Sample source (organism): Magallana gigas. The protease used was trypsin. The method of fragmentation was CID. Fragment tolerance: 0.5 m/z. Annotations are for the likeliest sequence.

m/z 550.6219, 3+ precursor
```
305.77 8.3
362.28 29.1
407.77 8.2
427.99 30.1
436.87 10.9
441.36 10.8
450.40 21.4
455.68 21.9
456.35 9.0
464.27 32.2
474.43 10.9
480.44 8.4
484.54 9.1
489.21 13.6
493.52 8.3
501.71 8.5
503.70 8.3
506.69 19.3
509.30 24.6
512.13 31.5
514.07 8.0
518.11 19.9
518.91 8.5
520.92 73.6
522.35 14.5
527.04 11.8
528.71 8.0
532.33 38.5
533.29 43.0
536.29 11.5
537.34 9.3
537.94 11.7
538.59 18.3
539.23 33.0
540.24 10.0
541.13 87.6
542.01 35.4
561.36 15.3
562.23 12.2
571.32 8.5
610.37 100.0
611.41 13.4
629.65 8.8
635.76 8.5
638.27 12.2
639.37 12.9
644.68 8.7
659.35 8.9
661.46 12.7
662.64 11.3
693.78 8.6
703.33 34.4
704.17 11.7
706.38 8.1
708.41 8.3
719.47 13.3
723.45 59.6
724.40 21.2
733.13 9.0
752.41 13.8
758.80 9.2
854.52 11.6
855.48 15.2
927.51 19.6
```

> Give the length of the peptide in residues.
It contains 15 residues.

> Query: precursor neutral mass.
1648.844 Da, obtained as 3 × (m/z − 1.00728).

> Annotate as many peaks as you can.
y3 362.28, b8(2+) 407.77, b9(2+) 464.27, y4 509.30, b10(2+) 520.92, y9(2+) 533.29, b11(2+) 571.32, y5 610.37, y5 M+1 611.41, y6-NH3 706.38, y6 723.45, y6 M+1 724.40, y13(2+) 733.13, b14(2+) 752.41, b9 927.51

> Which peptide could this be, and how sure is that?
GKLDGNNDLITFSQK - 99%